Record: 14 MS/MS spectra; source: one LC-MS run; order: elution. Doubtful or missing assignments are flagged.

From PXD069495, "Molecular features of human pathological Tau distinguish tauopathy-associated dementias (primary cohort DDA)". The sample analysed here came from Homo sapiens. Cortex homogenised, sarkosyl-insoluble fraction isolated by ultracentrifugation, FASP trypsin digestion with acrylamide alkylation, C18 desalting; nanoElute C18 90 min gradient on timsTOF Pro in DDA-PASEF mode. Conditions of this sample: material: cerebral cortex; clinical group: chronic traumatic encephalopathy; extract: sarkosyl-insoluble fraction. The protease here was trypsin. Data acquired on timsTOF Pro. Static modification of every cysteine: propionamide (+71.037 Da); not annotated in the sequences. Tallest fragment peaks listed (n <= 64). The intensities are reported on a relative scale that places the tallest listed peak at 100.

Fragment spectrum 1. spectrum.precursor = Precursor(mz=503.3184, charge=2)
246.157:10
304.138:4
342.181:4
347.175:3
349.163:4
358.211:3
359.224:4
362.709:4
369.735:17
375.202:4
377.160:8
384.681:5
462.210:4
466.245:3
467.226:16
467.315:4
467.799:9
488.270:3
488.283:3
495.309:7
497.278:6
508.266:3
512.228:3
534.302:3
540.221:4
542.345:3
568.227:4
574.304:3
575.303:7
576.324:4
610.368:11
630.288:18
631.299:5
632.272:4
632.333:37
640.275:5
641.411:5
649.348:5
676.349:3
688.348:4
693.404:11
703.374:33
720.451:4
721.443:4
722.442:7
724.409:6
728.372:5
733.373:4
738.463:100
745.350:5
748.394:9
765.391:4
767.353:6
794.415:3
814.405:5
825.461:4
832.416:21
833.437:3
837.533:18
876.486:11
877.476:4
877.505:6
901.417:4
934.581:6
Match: no reliable match

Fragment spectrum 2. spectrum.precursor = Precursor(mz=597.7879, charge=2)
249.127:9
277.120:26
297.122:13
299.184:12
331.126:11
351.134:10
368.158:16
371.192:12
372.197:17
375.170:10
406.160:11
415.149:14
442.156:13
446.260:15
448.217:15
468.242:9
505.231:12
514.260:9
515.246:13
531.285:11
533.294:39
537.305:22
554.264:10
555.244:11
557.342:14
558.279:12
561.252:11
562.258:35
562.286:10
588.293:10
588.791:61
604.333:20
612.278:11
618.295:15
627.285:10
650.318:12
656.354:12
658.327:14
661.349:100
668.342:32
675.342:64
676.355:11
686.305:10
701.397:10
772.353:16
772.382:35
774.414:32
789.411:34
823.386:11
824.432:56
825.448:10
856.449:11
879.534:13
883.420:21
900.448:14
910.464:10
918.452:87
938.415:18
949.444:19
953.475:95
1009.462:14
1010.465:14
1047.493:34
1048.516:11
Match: FEEQGASDLAK
How sure: almost certain, 99%
Monoisotopic mass: 1193.5564 Da
Mass error: +4.0 ppm
Bond coverage: 7 of 10
Protein match: Elongation factor-like GTPase 1 (EFL1, Q7Z2Z2)
Order taken from the database: D8-K11
Interpreted peaks:
249.127:9 a2
277.120:26 b2
297.122:13 none
299.184:12 none
331.126:11 int(GASD)
351.134:10 none
368.158:16 none
371.192:12 none
372.197:17 none
375.170:10 none
406.160:11 b3
415.149:14 none
442.156:13 none
446.260:15 y4
448.217:15 none
468.242:9 none
505.231:12 none
514.260:9 none
515.246:13 y10-H2O++
531.285:11 none
533.294:39 y5
537.305:22 none
554.264:10 none
555.244:11 none
557.342:14 none
558.279:12 none
561.252:11 none
562.258:35 none
562.286:10 none
588.293:10 none
588.791:61 none
604.333:20 y6
612.278:11 none
618.295:15 none
627.285:10 none
650.318:12 none
656.354:12 none
658.327:14 none
661.349:100 y7
668.342:32 none
675.342:64 none
676.355:11 none
686.305:10 none
701.397:10 none
772.353:16 none
772.382:35 y8-NH3
774.414:32 none
789.411:34 y8
823.386:11 none
824.432:56 none
825.448:10 none
856.449:11 none
879.534:13 none
883.420:21 none
900.448:14 y9-H2O
910.464:10 none
918.452:87 y9
938.415:18 none
949.444:19 none
953.475:95 none
1009.462:14 none
1010.465:14 none
1047.493:34 y10
1048.516:11 none

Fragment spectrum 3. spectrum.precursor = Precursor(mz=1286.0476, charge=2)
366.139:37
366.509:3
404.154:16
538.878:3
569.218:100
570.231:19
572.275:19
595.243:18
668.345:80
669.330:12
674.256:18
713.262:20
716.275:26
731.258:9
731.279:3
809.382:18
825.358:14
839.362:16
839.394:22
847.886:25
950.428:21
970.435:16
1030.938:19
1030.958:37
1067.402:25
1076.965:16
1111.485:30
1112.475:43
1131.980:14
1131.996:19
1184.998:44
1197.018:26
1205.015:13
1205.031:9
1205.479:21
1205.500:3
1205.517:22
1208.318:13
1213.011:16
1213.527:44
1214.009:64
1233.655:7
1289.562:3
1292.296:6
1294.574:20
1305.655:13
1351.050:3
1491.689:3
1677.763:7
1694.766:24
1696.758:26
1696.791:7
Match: no confident match

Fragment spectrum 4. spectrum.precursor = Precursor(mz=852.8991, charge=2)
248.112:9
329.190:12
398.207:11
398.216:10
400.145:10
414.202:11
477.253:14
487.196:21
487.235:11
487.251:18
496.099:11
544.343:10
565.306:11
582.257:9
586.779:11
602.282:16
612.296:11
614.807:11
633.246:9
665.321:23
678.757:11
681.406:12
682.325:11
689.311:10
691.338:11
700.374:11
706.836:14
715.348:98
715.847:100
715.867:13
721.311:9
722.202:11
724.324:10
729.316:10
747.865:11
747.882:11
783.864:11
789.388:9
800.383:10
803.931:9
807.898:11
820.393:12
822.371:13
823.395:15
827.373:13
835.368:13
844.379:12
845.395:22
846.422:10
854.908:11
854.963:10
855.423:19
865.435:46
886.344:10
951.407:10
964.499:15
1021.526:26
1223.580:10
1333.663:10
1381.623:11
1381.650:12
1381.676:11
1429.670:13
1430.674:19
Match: TCPTCNDFHGLVQK
How sure: about even, 60%
Close rivals: other [about even, 40%]
Interpreted peaks:
248.112:9 none
329.190:12 none
398.207:11 none
398.216:10 none
400.145:10 none
414.202:11 none
477.253:14 none
487.196:21 none
487.235:11 none
487.251:18 none
496.099:11 none
544.343:10 y5
565.306:11 none
582.257:9 none
586.779:11 none
602.282:16 none
612.296:11 none
614.807:11 none
633.246:9 none
665.321:23 none
678.757:11 none
681.406:12 y6
682.325:11 none
689.311:10 none
691.338:11 none
700.374:11 none
706.836:14 y12-NH3++
715.348:98 y12++
715.847:100 y12++ isotope
715.867:13 none
721.311:9 none
722.202:11 none
724.324:10 none
729.316:10 none
747.865:11 none
747.882:11 none
783.864:11 none
789.388:9 none
800.383:10 none
803.931:9 none
807.898:11 none
820.393:12 none
822.371:13 none
823.395:15 none
827.373:13 none
835.368:13 none
844.379:12 p-NH3++
845.395:22 none
846.422:10 none
854.908:11 none
854.963:10 none
855.423:19 none
865.435:46 none
886.344:10 none
951.407:10 none
964.499:15 none
1021.526:26 none
1223.580:10 none
1333.663:10 none
1381.623:11 none
1381.650:12 none
1381.676:11 none
1429.670:13 y12
1430.674:19 y12 isotope

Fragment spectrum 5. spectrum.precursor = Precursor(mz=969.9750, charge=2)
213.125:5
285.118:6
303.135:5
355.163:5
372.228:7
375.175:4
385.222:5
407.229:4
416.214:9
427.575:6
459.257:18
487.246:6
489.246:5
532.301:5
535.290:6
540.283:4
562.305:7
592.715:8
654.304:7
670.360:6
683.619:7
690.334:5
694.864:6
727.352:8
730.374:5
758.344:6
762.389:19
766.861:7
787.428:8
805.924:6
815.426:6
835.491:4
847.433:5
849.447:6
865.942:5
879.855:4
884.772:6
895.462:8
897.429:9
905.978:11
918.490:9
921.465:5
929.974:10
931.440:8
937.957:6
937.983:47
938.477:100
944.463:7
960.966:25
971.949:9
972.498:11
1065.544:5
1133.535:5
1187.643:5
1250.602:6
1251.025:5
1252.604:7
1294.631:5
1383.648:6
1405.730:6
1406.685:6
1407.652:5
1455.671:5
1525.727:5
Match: SGTGIAAMSVM(ox)RPEQIM(ox)K
How sure: highly likely, 85%
Close rivals: SGTGIAAM(ox)SVMRPEQIM(ox)K [less likely, 5%]
Monoisotopic mass: 1937.9373 Da
Mass error: -1.0 ppm
Bond coverage: 7 of 17
Protein match: V-type proton ATPase 16 kDa proteolipid subunit c (ATP6V0C, P27449)
Order taken from the database: S1-T3, A7-M8, S9-E14, I16-K18
Interpreted peaks, taking the likeliest candidate:
213.125:5 none
285.118:6 b4-H2O
303.135:5 b4
355.163:5 none
372.228:7 none
375.175:4 none
385.222:5 none
407.229:4 y3
416.214:9 b5
427.575:6 none
459.257:18 a6
487.246:6 b6
489.246:5 none
532.301:5 none
535.290:6 y4
540.283:4 b7-H2O
562.305:7 none
592.715:8 none
654.304:7 none
670.360:6 none
683.619:7 none
690.334:5 none
694.864:6 none
727.352:8 none
730.374:5 none
758.344:6 b9-H2O
762.389:19 none
766.861:7 b15++
787.428:8 none
805.924:6 none
815.426:6 y15-CH4SO++
835.491:4 none
847.433:5 y15++
849.447:6 none
865.942:5 none
879.855:4 none
884.772:6 none
895.462:8 none
897.429:9 none
905.978:11 none
918.490:9 none
921.465:5 none
929.974:10 none
931.440:8 none
937.957:6 none
937.983:47 none
938.477:100 none
944.463:7 none
960.966:25 p-H2O++
971.949:9 none
972.498:11 none
1065.544:5 none
1133.535:5 none
1187.643:5 none
1250.602:6 y10
1251.025:5 none
1252.604:7 none
1294.631:5 none
1383.648:6 none
1405.730:6 none
1406.685:6 none
1407.652:5 none
1455.671:5 none
1525.727:5 none

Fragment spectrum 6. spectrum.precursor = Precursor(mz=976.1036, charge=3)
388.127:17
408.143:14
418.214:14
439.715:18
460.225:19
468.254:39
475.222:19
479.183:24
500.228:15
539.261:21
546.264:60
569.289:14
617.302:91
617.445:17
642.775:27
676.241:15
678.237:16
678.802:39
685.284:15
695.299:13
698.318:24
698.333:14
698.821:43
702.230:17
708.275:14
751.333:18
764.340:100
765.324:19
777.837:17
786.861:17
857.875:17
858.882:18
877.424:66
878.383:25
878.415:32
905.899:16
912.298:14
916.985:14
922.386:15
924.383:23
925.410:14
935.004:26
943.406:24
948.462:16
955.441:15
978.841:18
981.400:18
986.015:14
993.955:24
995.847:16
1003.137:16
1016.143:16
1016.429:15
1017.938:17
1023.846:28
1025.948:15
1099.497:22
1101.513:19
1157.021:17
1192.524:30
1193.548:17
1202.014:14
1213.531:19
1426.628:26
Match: QEPLGSDSEGVNCLAYDEAIM(ox)AQQDR
How sure: highly likely, 90%
Monoisotopic mass: 2925.2757 Da
Mass error: +4.5 ppm
Bond coverage: 13 of 25
Protein match: Ubiquitin thioesterase OTUB1 (OTUB1, Q96FW1)
Order taken from the database: Q1-L4, G5-E9, G10-V11, C13-L14, A15-Y16, Q24-R26
Interpreted peaks:
388.127:17 none
408.143:14 int(YDE)
418.214:14 y3
439.715:18 none
460.225:19 int(IM(ox)AQ)
468.254:39 b4
475.222:19 none
479.183:24 int(AYDE)
500.228:15 none
539.261:21 y9++
546.264:60 y4
569.289:14 none
617.302:91 y5
617.445:17 none
642.775:27 none
676.241:15 none
678.237:16 none
678.802:39 none
685.284:15 none
695.299:13 none
698.318:24 none
698.333:14 none
698.821:43 none
702.230:17 none
708.275:14 none
751.333:18 none
764.340:100 y6
765.324:19 none
777.837:17 none
786.861:17 none
857.875:17 none
858.882:18 none
877.424:66 y7
878.383:25 none
878.415:32 none
905.899:16 y15-NH3++
912.298:14 none
916.985:14 none
922.386:15 none
924.383:23 none
925.410:14 b9-H2O
935.004:26 none
943.406:24 b9
948.462:16 y8
955.441:15 y16-NH3++
978.841:18 none
981.400:18 none
986.015:14 none
993.955:24 none
995.847:16 none
1003.137:16 none
1016.143:16 none
1016.429:15 none
1017.938:17 none
1023.846:28 none
1025.948:15 none
1099.497:22 b11
1101.513:19 none
1157.021:17 none
1192.524:30 y10
1193.548:17 none
1202.014:14 none
1213.531:19 b12
1426.628:26 y12

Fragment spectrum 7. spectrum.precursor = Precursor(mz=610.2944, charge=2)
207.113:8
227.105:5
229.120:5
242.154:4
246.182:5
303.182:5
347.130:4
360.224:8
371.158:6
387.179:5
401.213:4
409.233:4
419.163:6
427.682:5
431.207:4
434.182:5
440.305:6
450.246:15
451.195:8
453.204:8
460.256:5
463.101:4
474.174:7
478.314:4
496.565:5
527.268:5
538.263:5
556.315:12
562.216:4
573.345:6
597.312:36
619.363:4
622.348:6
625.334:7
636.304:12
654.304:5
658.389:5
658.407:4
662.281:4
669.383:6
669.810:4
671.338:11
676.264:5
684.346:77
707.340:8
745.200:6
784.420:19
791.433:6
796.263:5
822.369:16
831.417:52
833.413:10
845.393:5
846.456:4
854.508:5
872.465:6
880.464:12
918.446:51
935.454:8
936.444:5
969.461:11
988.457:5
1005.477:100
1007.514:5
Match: unidentified

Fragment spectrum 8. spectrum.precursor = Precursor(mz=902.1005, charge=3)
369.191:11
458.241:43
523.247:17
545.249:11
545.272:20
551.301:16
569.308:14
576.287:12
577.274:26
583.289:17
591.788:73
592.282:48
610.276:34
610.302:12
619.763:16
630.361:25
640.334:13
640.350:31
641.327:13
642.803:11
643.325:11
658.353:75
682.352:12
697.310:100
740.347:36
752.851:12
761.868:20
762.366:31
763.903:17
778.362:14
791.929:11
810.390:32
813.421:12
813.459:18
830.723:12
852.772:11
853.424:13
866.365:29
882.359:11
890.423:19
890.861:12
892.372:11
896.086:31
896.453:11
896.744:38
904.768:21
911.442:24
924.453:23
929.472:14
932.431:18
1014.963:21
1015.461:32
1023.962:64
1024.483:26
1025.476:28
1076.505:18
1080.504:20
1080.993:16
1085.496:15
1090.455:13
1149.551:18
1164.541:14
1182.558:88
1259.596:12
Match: WSLASLPSSGYGTNTPSSTLSSSSSSR
How sure: almost certain, 99%
Monoisotopic mass: 2703.2624 Da
Mass error: +6.4 ppm
Bond coverage: 13 of 26
Protein match: Microtubule-associated serine/threonine-protein kinase 3 (MAST3, O60307)
Order taken from the database: S2-A4, P7-S9, G10-Y11, G12-T15, S23-R27
Interpreted peaks:
369.191:11 b3-H2O
458.241:43 b4
523.247:17 y5
545.249:11 none
545.272:20 b5
551.301:16 none
569.308:14 none
576.287:12 none
577.274:26 none
583.289:17 none
591.788:73 y12++
592.282:48 none
610.276:34 y6
610.302:12 none
619.763:16 none
630.361:25 a6
640.334:13 none
640.350:31 b6-H2O
641.327:13 none
642.803:11 none
643.325:11 none
658.353:75 b6
682.352:12 none
697.310:100 y7
740.347:36 none
752.851:12 none
761.868:20 none
762.366:31 none
763.903:17 none
778.362:14 y16++
791.929:11 none
810.390:32 y8
813.421:12 none
813.459:18 none
830.723:12 none
852.772:11 none
853.424:13 none
866.365:29 none
882.359:11 none
890.423:19 none
890.861:12 none
892.372:11 none
896.086:31 p-H2O+++
896.453:11 none
896.744:38 none
904.768:21 none
911.442:24 y9
924.453:23 none
929.472:14 b9
932.431:18 none
1014.963:21 y21-H2O++
1015.461:32 y21-H2O++ isotope
1023.962:64 y21++
1024.483:26 none
1025.476:28 none
1076.505:18 none
1080.504:20 y22++
1080.993:16 none
1085.496:15 y11
1090.455:13 none
1149.551:18 b11
1164.541:14 y12-H2O
1182.558:88 y12
1259.596:12 y26++

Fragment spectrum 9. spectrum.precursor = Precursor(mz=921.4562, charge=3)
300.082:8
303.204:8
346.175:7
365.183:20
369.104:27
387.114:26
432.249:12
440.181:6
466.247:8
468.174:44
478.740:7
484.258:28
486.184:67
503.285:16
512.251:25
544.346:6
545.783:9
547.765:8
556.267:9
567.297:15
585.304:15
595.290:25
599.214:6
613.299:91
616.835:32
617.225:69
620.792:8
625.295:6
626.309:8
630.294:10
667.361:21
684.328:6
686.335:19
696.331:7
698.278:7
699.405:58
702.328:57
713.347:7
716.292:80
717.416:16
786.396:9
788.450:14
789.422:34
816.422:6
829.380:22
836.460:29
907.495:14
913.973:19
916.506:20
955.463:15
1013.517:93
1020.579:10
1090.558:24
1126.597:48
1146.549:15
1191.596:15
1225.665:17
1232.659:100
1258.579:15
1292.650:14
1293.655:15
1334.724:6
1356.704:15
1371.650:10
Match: APQVTESIESSELVTTCQAETLAGVK
How sure: highly likely, 90%
Monoisotopic mass: 2761.3692 Da
Mass error: -8.1 ppm
Bond coverage: 12 of 25
Protein match: A-kinase anchor protein 12 (AKAP12, Q02952)
Order taken from the database: A1-E6, I8-E9, S10-E12, E20-A23, G24-K26
Interpreted peaks:
300.082:8 none
303.204:8 y3
346.175:7 none
365.183:20 none
369.104:27 none
387.114:26 none
432.249:12 none
440.181:6 none
466.247:8 none
468.174:44 none
478.740:7 none
484.258:28 none
486.184:67 none
503.285:16 none
512.251:25 none
544.346:6 none
545.783:9 y10++
547.765:8 none
556.267:9 none
567.297:15 none
585.304:15 none
595.290:25 none
599.214:6 none
613.299:91 none
616.835:32 none
617.225:69 none
620.792:8 none
625.295:6 none
626.309:8 b6
630.294:10 none
667.361:21 none
684.328:6 none
686.335:19 none
696.331:7 b7-NH3
698.278:7 none
699.405:58 y7-H2O
702.328:57 none
713.347:7 b7
716.292:80 none
717.416:16 y7
786.396:9 none
788.450:14 y8
789.422:34 none
816.422:6 none
829.380:22 none
836.460:29 none
907.495:14 none
913.973:19 none
916.506:20 y9
955.463:15 b9
1013.517:93 none
1020.579:10 none
1090.558:24 y10
1126.597:48 none
1146.549:15 none
1191.596:15 y11
1225.665:17 none
1232.659:100 none
1258.579:15 b12
1292.650:14 y12
1293.655:15 y12 isotope
1334.724:6 none
1356.704:15 none
1371.650:10 b13

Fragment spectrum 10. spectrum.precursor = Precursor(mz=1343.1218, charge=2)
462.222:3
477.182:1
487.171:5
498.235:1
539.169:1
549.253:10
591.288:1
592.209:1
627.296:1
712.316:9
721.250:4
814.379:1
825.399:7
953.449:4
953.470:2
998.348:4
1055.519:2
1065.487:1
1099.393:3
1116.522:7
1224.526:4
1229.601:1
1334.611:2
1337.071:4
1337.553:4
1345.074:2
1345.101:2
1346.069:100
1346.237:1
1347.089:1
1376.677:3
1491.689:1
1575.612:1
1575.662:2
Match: SAM(ox)GAGFCYINDLTVIQSTQGMYK
How sure: about even, 60%
Close rivals: other [about even, 40%]
Interpreted peaks:
462.222:3 none
477.182:1 none
487.171:5 none
498.235:1 y4
539.169:1 none
549.253:10 none
591.288:1 none
592.209:1 none
627.296:1 none
712.316:9 none
721.250:4 none
814.379:1 y7
825.399:7 none
953.449:4 none
953.470:2 none
998.348:4 none
1055.519:2 y9
1065.487:1 none
1099.393:3 none
1116.522:7 none
1224.526:4 none
1229.601:1 none
1334.611:2 p-NH3++
1337.071:4 none
1337.553:4 none
1345.074:2 none
1345.101:2 none
1346.069:100 none
1346.237:1 none
1347.089:1 none
1376.677:3 none
1491.689:1 none
1575.612:1 none
1575.662:2 none

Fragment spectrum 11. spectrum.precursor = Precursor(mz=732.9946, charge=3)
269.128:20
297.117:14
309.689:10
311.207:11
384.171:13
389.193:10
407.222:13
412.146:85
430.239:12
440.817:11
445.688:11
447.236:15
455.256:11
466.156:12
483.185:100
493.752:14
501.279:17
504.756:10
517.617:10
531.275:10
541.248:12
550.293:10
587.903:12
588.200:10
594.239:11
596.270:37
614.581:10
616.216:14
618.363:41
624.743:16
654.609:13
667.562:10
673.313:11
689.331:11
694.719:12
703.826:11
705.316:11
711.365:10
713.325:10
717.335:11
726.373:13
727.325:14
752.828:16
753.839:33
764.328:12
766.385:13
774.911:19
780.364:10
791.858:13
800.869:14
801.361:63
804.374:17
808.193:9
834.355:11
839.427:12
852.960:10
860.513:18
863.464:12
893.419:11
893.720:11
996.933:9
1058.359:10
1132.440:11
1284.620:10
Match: unknown

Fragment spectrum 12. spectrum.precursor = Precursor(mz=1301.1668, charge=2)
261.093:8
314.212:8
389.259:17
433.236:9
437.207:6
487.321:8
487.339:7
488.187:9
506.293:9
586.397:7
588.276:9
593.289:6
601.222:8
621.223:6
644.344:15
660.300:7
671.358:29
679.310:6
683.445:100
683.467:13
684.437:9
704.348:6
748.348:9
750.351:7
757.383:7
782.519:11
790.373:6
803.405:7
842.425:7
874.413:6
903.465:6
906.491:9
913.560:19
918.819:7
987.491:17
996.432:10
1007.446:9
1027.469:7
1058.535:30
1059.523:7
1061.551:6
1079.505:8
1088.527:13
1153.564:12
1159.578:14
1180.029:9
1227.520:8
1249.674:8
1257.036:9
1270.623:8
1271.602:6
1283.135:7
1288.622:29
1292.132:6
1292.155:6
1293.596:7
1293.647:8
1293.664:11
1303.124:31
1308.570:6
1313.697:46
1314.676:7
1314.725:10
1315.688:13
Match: SILIDESTQATEPECMVPVVLGAK
How sure: highly likely, 90%
Monoisotopic mass: 2600.3077 Da
Mass error: +4.3 ppm
Bond coverage: 11 of 23
Protein match: Regulator of nonsense transcripts 1 (UPF1, Q92900)
Order taken from the database: S1-L3, I4-E6, S7-Q9, P13-C15, V20-K24
Interpreted peaks:
261.093:8 none
314.212:8 b3
389.259:17 none
433.236:9 none
437.207:6 none
487.321:8 y5
487.339:7 none
488.187:9 none
506.293:9 none
586.397:7 y6
588.276:9 none
593.289:6 none
601.222:8 none
621.223:6 none
644.344:15 none
660.300:7 none
671.358:29 b6
679.310:6 none
683.445:100 y7
683.467:13 none
684.437:9 none
704.348:6 none
748.348:9 none
750.351:7 none
757.383:7 none
782.519:11 y8
790.373:6 none
803.405:7 none
842.425:7 none
874.413:6 none
903.465:6 none
906.491:9 none
913.560:19 y9
918.819:7 none
987.491:17 b9
996.432:10 none
1007.446:9 none
1027.469:7 none
1058.535:30 b10
1059.523:7 none
1061.551:6 none
1079.505:8 y20-NH3++
1088.527:13 none
1153.564:12 none
1159.578:14 b11
1180.029:9 none
1227.520:8 none
1249.674:8 none
1257.036:9 none
1270.623:8 b12-H2O
1271.602:6 b12-NH3
1283.135:7 none
1288.622:29 b12
1292.132:6 none
1292.155:6 p-H2O++
1293.596:7 none
1293.647:8 none
1293.664:11 none
1303.124:31 none
1308.570:6 none
1313.697:46 y12
1314.676:7 none
1314.725:10 none
1315.688:13 none

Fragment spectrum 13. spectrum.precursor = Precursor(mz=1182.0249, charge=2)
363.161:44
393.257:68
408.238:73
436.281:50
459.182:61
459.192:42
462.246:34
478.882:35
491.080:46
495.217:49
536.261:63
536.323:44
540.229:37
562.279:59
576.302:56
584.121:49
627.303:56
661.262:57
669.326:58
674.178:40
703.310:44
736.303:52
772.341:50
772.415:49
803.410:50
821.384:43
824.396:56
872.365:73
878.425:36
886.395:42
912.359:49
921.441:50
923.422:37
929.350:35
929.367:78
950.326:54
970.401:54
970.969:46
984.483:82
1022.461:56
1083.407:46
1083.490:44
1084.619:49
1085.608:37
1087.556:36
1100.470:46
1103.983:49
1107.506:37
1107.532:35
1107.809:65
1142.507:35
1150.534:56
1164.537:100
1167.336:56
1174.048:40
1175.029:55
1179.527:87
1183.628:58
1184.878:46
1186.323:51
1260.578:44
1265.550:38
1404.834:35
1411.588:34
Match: AGQSDPFLGMIM(ox)GLGGGM(ox)DFDSK
How sure: less likely, 25%
Close rivals: AGQSDPFLGM(ox)IM(ox)GLGGGMDFDSK [less likely, 15%]; AGQSDPFLGM(ox)IMGLGGGM(ox)DFDSK [less likely, 15%]; other [about even, 45%]
Interpreted peaks, taking the likeliest candidate:
363.161:44 none
393.257:68 none
408.238:73 none
436.281:50 none
459.182:61 b5
459.192:42 none
462.246:34 none
478.882:35 none
491.080:46 none
495.217:49 none
536.261:63 none
536.323:44 none
540.229:37 none
562.279:59 none
576.302:56 none
584.121:49 none
627.303:56 none
661.262:57 none
669.326:58 none
674.178:40 none
703.310:44 b7
736.303:52 none
772.341:50 none
772.415:49 none
803.410:50 none
821.384:43 none
824.396:56 none
872.365:73 none
878.425:36 none
886.395:42 none
912.359:49 none
921.441:50 none
923.422:37 none
929.350:35 none
929.367:78 y9
950.326:54 none
970.401:54 none
970.969:46 none
984.483:82 none
1022.461:56 none
1083.407:46 none
1083.490:44 none
1084.619:49 none
1085.608:37 none
1087.556:36 none
1100.470:46 none
1103.983:49 none
1107.506:37 none
1107.532:35 none
1107.809:65 none
1142.507:35 none
1150.534:56 none
1164.537:100 none
1167.336:56 none
1174.048:40 none
1175.029:55 none
1179.527:87 none
1183.628:58 none
1184.878:46 none
1186.323:51 none
1260.578:44 none
1265.550:38 none
1404.834:35 none
1411.588:34 none

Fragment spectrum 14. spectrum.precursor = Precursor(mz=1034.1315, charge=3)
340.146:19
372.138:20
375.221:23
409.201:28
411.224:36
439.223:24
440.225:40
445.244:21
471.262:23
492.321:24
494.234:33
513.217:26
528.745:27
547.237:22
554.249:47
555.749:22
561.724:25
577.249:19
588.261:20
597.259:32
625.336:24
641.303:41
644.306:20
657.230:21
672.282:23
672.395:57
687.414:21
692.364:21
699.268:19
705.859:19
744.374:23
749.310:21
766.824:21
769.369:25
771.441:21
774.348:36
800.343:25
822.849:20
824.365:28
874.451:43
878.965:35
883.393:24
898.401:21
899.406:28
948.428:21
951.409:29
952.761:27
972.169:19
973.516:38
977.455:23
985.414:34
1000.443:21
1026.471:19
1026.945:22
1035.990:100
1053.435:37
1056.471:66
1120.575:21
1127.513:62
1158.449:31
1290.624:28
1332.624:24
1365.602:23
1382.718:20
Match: (pyro)-QVEVDCQQCMLEILDTAGTEQFTAM(ox)R
How sure: highly likely, 90%
Monoisotopic mass: 3099.3657 Da
Mass error: +2.2 ppm
Bond coverage: 11 of 25
Protein match: Ras-related protein Rap-1A (RAP1A, P62834)
Order taken from the database: Q1-E3, C6-C9, M10-L14, D15-T16, G18-T19, T23-R26
Interpreted peaks:
340.146:19 b3
372.138:20 none
375.221:23 none
409.201:28 none
411.224:36 a4
439.223:24 b4
440.225:40 none
445.244:21 none
471.262:23 none
492.321:24 none
494.234:33 y4
513.217:26 none
528.745:27 y9++
547.237:22 int(QCML)
554.249:47 b5
555.749:22 y10-NH3++
561.724:25 none
577.249:19 none
588.261:20 none
597.259:32 none
625.336:24 none
641.303:41 y5
644.306:20 none
657.230:21 none
672.282:23 y12++
672.395:57 none
687.414:21 none
692.364:21 none
699.268:19 none
705.859:19 none
744.374:23 none
749.310:21 none
766.824:21 none
769.369:25 y6
771.441:21 none
774.348:36 none
800.343:25 none
822.849:20 none
824.365:28 none
874.451:43 none
878.965:35 none
883.393:24 none
898.401:21 y7
899.406:28 none
948.428:21 none
951.409:29 none
952.761:27 none
972.169:19 none
973.516:38 none
977.455:23 none
985.414:34 none
1000.443:21 none
1026.471:19 none
1026.945:22 none
1035.990:100 none
1053.435:37 none
1056.471:66 y9
1120.575:21 none
1127.513:62 y10
1158.449:31 b9
1290.624:28 none
1332.624:24 none
1365.602:23 none
1382.718:20 none